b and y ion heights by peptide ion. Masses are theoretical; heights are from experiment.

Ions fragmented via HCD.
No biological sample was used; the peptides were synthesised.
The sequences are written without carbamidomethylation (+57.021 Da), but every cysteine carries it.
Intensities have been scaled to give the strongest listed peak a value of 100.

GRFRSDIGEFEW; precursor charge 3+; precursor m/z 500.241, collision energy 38
205.097 (37) y1
214.130 (2) b2
259.153 (3) b4^2+
334.140 (1) y2
360.183 (52) b6^2+
416.725 (3) b7^2+
445.236 (14) b8^2+
509.757 (100) b9^2+
517.299 (1) b4
583.291 (20) b10^2+
647.812 (20) b11^2+
719.358 (2) b6
889.464 (1) b8
1018.506 (2) b9

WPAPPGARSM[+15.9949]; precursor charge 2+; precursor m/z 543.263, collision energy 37
166.053 (20) y1
284.139 (17) b2
317.652 (31) y6^2+
355.176 (42) b3
366.179 (100) y7^2+
450.224 (1) y9^2+
452.229 (2) b4
537.245 (9) y5
634.298 (63) y6
731.350 (69) y7
802.388 (26) y8
899.440 (23) y9

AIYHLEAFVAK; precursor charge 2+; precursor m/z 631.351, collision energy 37
147.113 (81) y1
185.128 (29) b2
218.150 (100) y2
317.218 (28) y3
457.758 (59) y8^2+
464.287 (15) y4
485.251 (50) b4
535.324 (21) y5
539.290 (10) y9^2+
664.366 (37) y6
727.377 (49) b6
777.451 (55) y7
798.414 (85) b7
914.509 (22) y8
945.483 (39) b8
1044.551 (6) b9
1077.573 (11) y9

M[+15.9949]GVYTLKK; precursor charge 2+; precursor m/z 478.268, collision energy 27
147.113 (36) y1
205.064 (32) b2
275.208 (17) y2
304.133 (62) b3
326.705 (2) y5^2+
376.239 (4) y6^2+
388.292 (9) y3
404.750 (3) y7^2+
467.196 (4) b4
489.340 (24) y4
568.244 (3) b5
652.403 (100) y5
681.328 (5) b6
751.471 (20) y6
808.493 (30) y7

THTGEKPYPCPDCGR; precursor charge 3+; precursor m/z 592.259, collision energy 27
175.119 (2) y1
239.114 (39) b2
302.629 (2) y5^2+
340.162 (7) b3
376.190 (2) b7^2+
392.171 (10) y3
431.171 (20) y7^2+
457.722 (7) b8^2+
506.248 (1) b9^2+
526.226 (5) b5
586.264 (100) b10^2+
604.251 (23) y5
625.276 (4) y10^2+
692.304 (2) b12^2+
718.308 (19) y12^2+
764.281 (5) y6
768.832 (77) y13^2+
861.334 (24) y7
914.437 (5) b8
1024.397 (1) y8
1121.450 (12) y9